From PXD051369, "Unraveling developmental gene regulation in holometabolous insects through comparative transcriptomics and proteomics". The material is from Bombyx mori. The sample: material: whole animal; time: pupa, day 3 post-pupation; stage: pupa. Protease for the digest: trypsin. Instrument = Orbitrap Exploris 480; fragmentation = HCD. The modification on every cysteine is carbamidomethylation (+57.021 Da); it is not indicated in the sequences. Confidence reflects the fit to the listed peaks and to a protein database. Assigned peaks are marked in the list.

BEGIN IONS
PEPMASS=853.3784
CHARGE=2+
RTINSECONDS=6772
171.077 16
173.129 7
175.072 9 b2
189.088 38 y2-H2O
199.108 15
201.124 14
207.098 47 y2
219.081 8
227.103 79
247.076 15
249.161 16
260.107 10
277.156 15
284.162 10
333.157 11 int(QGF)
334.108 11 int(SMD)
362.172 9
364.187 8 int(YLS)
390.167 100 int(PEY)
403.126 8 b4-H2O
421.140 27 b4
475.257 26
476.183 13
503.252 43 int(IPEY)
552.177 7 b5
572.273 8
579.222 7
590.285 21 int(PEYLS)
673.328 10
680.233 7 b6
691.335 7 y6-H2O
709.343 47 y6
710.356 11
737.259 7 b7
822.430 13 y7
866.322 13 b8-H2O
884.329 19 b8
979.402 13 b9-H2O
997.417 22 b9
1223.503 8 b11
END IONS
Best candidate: SSMDMQGFIPEYLST
Posterior probability: 0.99
Mods: none | Elemental formula: C74H112N16O26S2 | Theoretical neutral mass: 1704.7375 Da | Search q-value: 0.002 | Precursor neutral mass: 1704.742 Da | Cleavage: one end was not made by the enzyme